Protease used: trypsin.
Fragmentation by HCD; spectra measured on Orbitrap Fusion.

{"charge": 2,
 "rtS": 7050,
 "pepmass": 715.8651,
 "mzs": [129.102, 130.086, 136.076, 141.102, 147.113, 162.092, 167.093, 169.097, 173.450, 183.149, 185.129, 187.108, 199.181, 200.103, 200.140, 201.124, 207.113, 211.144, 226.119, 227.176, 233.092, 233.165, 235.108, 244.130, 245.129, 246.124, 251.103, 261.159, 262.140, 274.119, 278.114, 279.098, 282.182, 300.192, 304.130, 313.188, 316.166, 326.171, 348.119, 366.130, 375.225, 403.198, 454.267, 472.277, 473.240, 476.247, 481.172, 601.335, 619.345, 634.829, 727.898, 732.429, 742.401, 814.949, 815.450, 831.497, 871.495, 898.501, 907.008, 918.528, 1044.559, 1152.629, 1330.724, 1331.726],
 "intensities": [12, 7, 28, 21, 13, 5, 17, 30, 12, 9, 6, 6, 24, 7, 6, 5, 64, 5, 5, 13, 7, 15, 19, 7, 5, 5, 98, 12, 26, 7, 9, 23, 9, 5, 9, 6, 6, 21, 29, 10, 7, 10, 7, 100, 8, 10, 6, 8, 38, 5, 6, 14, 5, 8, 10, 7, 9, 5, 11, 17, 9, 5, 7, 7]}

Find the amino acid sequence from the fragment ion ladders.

Taking the precursor at m/z 715.8651 with its charge of 2+, we get a neutral mass of 1429.716 Da.

Stepping through the y ions from the C-terminus, beginning from water plus a proton (19.018):
y1 147.113: +128.095 = K
y2 262.140: +115.027 = D
y3 375.225: +113.085 = L/I
y4 472.277: +97.052 = P
y5 619.345: +147.068 = F
y6 732.429: +113.084 = L/I
y7 831.497: +99.068 = V
y8 918.528: +87.031 = S
y10 1152.629: +234.101 = perhaps A + Y, or F + S, or H + P (order unknown)
The gap from the last y ion to the whole peptide (MH+) is 278.09, which corresponds to perhaps D + Y, or F + M, or M + M(+15.99) (order unknown)

b series, N-terminal end first, starting from the mass of a proton (1.007):
b2 279.098: +278.091 = perhaps D + Y, or F + M, or M + M(+15.99) (order unknown)
b3 366.130: +87.032 = S

Between the cleavages of b 366.130 and y 918.528, by the precursor mass: 147.07 = F

The steps fix [278.091]SFSVLFPLDK, where a mass stands for residues that they leave open. Each L may be isoleucine.

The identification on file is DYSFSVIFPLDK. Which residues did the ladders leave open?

278.091: DY, 278.090 by calculation
Peptide mass: 1429.713 Da (calculated).

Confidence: firm, 99%
Explained peaks:
129.102: y1-H2O
130.086: y1-NH3
136.076: imm(Y)
147.113: y1
169.097: internal SV-H2O
183.149: internal PL-CO
187.108: internal SV
207.113: internal SF-CO
211.144: internal PL
233.165: internal IF-CO
235.108: internal SF
244.130: y2-H2O
245.129: internal FP
251.103: a2
261.159: internal IF
262.140: y2
279.098: b2
282.182: internal SVI-H2O
300.192: internal SVI
326.171: internal PLD
348.119: b3-H2O
366.130: b3
375.225: y3
454.267: y4-H2O
472.277: y4
473.240: internal FPLD
601.335: y5-H2O
619.345: y5
732.429: y6
831.497: y7
918.528: y8
1152.629: y10